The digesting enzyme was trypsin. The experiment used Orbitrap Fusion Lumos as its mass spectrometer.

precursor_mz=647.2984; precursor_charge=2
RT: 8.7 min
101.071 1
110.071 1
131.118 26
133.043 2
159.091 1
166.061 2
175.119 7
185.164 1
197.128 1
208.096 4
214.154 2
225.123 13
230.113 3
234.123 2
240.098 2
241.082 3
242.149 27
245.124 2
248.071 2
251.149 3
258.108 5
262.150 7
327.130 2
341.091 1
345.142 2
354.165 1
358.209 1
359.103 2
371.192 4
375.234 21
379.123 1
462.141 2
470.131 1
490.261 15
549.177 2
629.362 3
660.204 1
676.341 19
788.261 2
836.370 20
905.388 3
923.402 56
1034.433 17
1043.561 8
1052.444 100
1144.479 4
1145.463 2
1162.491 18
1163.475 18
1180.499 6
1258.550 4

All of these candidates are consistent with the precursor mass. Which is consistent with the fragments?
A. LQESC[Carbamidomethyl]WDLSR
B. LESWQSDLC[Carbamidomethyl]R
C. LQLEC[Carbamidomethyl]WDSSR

A: LQESC[Carbamidomethyl]WDLSR. The counts of b and y ions that match are 11 for A, 2 for B and 5 for C.

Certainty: 0.99
Peak annotations: 175.119 (y1) | 262.150 (y2) | 375.234 (y3) | 490.261 (y4) | 676.341 (y5) | 836.370 (y6) | 923.402 (y7) | 1052.444 (y8) | 1180.499 (y9) | 242.149 (b2) | 371.192 (b3) | 245.124 (y2-NH3) | 358.209 (y3-NH3) | 905.388 (y7-H2O) | 1034.433 (y8-H2O) | 1162.491 (y9-H2O) | 1163.475 (y9-NH3) | 225.123 (b2-NH3) | 354.165 (b3-NH3) | 214.154 (a2) | 230.113 (internal QE-CO) | 240.098 (internal QE-H2O) | 248.071 (internal SC[Carbamidomethyl]) | 258.108 (internal QE) | 327.130 (internal QES-H2O) | 345.142 (internal QES) | 462.141 (internal C[Carbamidomethyl]WD) | 549.177 (internal SC[Carbamidomethyl]WD) | 101.071 (Imm-Q) | 133.043 (Imm-C(cam)) | 159.091 (Imm-W)